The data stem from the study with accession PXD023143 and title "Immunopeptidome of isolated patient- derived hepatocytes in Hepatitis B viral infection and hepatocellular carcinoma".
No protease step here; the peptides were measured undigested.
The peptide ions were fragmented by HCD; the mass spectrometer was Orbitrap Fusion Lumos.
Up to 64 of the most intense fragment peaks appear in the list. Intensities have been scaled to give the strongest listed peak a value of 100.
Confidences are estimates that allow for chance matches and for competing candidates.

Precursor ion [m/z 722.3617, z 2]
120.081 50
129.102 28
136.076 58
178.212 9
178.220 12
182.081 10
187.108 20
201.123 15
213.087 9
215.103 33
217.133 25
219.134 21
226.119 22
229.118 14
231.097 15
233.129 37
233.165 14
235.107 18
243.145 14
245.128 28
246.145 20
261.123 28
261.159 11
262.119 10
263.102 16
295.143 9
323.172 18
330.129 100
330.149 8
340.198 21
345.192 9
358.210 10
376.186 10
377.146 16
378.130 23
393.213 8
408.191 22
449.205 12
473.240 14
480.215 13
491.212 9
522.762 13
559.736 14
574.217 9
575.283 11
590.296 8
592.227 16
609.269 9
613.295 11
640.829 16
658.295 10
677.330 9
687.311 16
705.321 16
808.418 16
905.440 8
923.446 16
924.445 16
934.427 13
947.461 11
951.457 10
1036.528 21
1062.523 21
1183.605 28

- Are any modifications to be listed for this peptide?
  No.

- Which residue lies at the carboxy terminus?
  Residue: leucine or isoleucine (L/I).

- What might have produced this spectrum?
  * YPFLDSPNKYSL (99%)

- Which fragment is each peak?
  219.134 is y2, 808.418 is y7, 923.446 is y8, 1036.528 is y9, 1183.605 is y10, 640.829 is y11++, 261.123 is b2, 408.191 is b3, 934.427 is b8, 1062.523 is b9, 613.295 is b10++, 201.123 is y2-H2O, 905.440 is y8-H2O, 705.321 is b6-H2O, 522.762 is b9-H2O++, 233.129 is a2, 340.198 is int PNK, 358.210 is int PFL, 376.186 is int FLD, 473.240 is int PFLD, 590.296 is int PNKYS, 120.081 is imm(F), 136.076 is imm(Y), 924.445 is y8 iso1

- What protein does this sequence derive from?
  BCL-6 corepressor (BCOR, Q6W2J9), residues 204 to 215.

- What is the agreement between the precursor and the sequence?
  That is an error of +0.5 ppm, since the calculated m/z is 722.3614.